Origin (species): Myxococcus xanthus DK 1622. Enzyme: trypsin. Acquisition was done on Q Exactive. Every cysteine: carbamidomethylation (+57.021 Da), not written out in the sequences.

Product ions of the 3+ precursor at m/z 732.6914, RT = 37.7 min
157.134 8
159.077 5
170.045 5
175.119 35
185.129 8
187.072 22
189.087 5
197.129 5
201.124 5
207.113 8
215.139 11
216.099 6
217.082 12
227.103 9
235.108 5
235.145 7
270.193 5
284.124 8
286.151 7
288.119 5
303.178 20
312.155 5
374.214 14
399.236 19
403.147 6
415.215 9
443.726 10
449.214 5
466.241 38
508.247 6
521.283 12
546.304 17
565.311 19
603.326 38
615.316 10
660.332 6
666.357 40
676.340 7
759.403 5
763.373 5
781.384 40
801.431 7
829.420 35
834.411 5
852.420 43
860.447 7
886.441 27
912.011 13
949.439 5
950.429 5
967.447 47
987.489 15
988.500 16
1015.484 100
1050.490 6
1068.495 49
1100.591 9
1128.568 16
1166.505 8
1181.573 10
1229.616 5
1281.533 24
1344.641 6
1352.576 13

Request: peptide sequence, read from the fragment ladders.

A neutral mass of 2195.052 Da follows from the precursor at m/z 732.6914 with charge 3+.

y series, read from the C-terminus, beginning at water plus a proton (19.018):
y1 175.119: +156.101 = R
y2 303.178: +128.059 = Q
y3 466.241: +163.063 = Y
y4 565.311: +99.070 = V
y5 666.357: +101.046 = T
y6 781.384: +115.027 = D
y7 852.420: +71.036 = A
y8 967.447: +115.027 = D
y9 1068.495: +101.048 = T
y10 1181.573: +113.078 = L/I
Subtract the last y ion from the whole peptide (MH+): 1014.49 = an open gap

Here is the b series, read from the N-terminus and starting from a proton (1.007):
b2 270.193: +269.186 = a gap consistent with L/I + R
b3 399.236: +129.043 = E
b4 546.304: +147.068 = F
b5 603.326: +57.022 = G
b7 829.420: +226.094 = a gap consistent with E + P
b8 886.441: +57.021 = G
b9 1015.484: +129.043 = E
b10 1128.568: +113.084 = L/I
b11 1229.616: +101.048 = T
b12 1344.641: +115.025 = D

What the steps support is [gap 269.186]EFG[gap 226.094]GELTDADTVYQR; they leave the rest open. Each L may be isoleucine.

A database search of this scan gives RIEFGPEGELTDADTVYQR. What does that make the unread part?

RI accounts for the 269.186 gap (calc. 269.185).
PE accounts for the 226.094 gap (calc. 226.095).
Whole peptide: calculated 2195.049 Da, measured 2195.052.

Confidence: 0.99
Fragment annotation: 1015.484 is b9, 1068.495 is y9, 967.447 is y8, 852.420 is y7, 666.357 is y5, 781.384 is y6, 466.241 is y3, 603.326 is b5, 829.420 is b7, 175.119 is y1, 886.441 is b8, 187.072 is EG internal, 303.178 is y2, 565.311 is y4, 399.236 is b3, 546.304 is b4, 988.500 is a9 isotope, 1128.568 is b10, 987.489 is a9, 217.082 is TD internal, 215.139 is LT internal, 615.316 is b11(2+), 1181.573 is y10, 443.726 is b8(2+), 415.215 is b7(2+), 227.103 is PE internal, 284.124 is GPE internal, 801.431 is a7, 286.151 is y2-NH3, 1344.641 is b12, 508.247 is b9(2+), 403.147 is TDAD internal, 1050.490 is y9-H2O, 159.077 is EG-CO internal, 1229.616 is b11, 197.129 is LT-H2O internal, 201.124 is TV internal, 270.193 is b2, 834.411 is y7-H2O, 950.429 is y8-NH3, 949.439 is y8-H2O, 449.214 is y3-NH3, 189.087 is TD-CO internal, 763.373 is y6-H2O, 288.119 is TDA internal